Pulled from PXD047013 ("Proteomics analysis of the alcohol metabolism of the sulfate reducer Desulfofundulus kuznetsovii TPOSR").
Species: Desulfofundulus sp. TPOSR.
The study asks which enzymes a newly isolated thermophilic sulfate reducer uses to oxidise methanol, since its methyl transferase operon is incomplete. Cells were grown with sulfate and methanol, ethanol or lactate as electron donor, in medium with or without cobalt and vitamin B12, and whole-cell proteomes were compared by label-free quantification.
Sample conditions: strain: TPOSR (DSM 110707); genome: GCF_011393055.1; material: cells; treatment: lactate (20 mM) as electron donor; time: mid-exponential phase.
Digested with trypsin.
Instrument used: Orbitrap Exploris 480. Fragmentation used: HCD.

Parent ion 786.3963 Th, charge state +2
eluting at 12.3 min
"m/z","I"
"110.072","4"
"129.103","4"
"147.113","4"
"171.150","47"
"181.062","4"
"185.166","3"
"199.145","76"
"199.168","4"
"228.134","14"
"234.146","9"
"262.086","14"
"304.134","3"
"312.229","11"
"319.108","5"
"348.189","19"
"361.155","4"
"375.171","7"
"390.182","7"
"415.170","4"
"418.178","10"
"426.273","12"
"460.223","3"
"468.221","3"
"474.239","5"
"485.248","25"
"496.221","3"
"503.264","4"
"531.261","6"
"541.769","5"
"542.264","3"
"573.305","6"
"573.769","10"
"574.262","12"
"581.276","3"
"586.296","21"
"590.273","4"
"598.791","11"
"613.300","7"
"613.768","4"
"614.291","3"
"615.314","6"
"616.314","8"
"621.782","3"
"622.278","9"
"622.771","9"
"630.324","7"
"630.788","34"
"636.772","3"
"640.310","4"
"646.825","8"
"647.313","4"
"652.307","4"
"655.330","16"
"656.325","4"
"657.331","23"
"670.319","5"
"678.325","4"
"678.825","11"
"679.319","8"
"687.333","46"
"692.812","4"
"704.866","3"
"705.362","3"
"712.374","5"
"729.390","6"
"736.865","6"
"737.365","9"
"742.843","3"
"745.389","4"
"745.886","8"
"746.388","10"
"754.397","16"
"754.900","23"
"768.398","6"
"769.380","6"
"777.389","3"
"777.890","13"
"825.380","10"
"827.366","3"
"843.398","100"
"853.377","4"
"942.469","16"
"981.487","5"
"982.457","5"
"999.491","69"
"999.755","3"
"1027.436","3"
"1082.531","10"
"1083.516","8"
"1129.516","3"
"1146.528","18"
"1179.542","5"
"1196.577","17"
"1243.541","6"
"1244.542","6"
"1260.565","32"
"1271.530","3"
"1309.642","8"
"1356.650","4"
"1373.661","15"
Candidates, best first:
1) VVINM[Oxidation]GVGEATHNSK 99%
Calculated monoisotopic mass: 1570.7773 Da | Precursor mass error: +0.4 ppm | Explained intensity: 79% | Bonds covered: 13 of 14 | Neutral mass: 1570.778 Da
Marked peaks: [(147.113, "y(1)"), (234.146, "y(2)"), (348.189, "y(3)"), (485.248, "y(4)"), (586.296, "y(5)"), (657.331, "y(6)"), (843.398, "y(8)"), (942.469, "y(9)"), (999.491, "y(10)"), (1146.528, "y(11)"), (573.769, "y(11)^2"), (1260.565, "y(12)"), (630.788, "y(12)^2"), (1373.661, "y(13)"), (687.333, "y(13)^2"), (736.865, "y(14)^2"), (199.145, "b(2)"), (312.229, "b(3)"), (426.273, "b(4)"), (573.305, "b(5)"), (630.324, "b(6)"), (129.103, "y(1)-H2O"), (468.221, "y(4)-NH3"), (640.310, "y(6)-NH3"), (825.380, "y(8)-H2O"), (981.487, "y(10)-H2O"), (982.457, "y(10)-NH3"), (1082.531, "y(11)-CH4SO"), (541.769, "y(11)-CH4SO^2"), (1196.577, "y(12)-CH4SO"), (1243.541, "y(12)-NH3"), (598.791, "y(12)-CH4SO^2"), (621.782, "y(12)-H2O^2"), (622.278, "y(12)-NH3^2"), (655.330, "y(13)-CH4SO^2"), (678.325, "y(13)-H2O^2"), (704.866, "y(14)-CH4SO^2"), (613.300, "b(6)-NH3"), (712.374, "b(7)-NH3"), (171.150, "a(2)"), (754.397, "prec-CH4SO^2"), (777.389, "prec-H2O^2"), (777.890, "prec-NH3^2"), (228.134, "internal IN"), (262.086, "internal NM[Oxidation]"), (304.134, "internal M[Oxidation]GV"), (319.108, "internal NM[Oxidation]G"), (361.155, "internal M[Oxidation]GVG"), (375.171, "internal INM[Oxidation]"), (418.178, "internal NM[Oxidation]GV"), (474.239, "internal VINM[Oxidation]"), (110.072, "Imm-H"), (705.362, "y(14)-CH4SO^2 M+1"), (737.365, "y(14)^2 M+1"), (754.900, "prec-CH4SO^2 M+1"), (1244.542, "y(12)-NH3 M+1")]